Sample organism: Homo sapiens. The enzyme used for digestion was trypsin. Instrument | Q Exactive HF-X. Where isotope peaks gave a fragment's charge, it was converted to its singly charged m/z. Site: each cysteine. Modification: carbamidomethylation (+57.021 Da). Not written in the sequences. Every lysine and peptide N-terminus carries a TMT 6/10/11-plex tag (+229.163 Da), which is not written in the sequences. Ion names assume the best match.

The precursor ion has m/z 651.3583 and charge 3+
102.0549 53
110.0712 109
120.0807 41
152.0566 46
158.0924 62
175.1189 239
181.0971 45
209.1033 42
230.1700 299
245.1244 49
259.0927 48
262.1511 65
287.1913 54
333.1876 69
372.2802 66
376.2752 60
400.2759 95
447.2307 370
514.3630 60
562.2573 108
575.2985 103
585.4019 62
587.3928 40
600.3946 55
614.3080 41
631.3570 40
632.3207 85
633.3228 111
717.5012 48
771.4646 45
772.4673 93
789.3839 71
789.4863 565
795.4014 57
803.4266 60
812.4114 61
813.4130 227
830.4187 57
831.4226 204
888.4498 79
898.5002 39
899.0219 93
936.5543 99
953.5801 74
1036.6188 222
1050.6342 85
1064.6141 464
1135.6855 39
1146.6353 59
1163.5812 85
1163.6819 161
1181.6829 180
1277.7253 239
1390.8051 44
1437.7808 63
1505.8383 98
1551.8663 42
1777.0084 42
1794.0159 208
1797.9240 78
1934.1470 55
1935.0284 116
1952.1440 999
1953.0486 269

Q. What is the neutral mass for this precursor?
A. The calculation (m/z − 1.00728) × 3 returns 1951.053 Da.

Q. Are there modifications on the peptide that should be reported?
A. Yes (deamidation on N9).

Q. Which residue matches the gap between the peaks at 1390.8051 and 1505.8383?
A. The match is asparagine (N) with deamidation: gap 115.0332, residue mass 115.0269.

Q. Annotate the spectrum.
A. 175.12 y(1) +R, 262.15 y(2) +S, 333.19 y(3) +A, 447.23 y(4) +N, 562.26 y(5) +N(+0.98), 789.38 y(7) +NL, 888.45 y(8) +V, 1163.58 y(10) +FQ, 789.49 b(3) +KSD, 936.55 b(4) +F, 1064.61 b(5) +Q, 1163.68 b(6) +V, 1277.73 b(7) +N, 1390.81 b(8) +L, 1505.84 b(9) +N(+0.98), 158.09 y(1)-NH3, 245.12 y(2)-NH3, 772.47 b(3)-NH3, 1036.62 a(5), 1135.69 a(6), 120.08 immonium F, 230.17 whole tag

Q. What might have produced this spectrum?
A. KSDFQVNLN(+0.98)NASR
Estimated confidence: confident

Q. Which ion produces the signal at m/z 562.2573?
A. It is y(5) at m/z 562.2573: the last 5 residues (NNASR), charge 1+.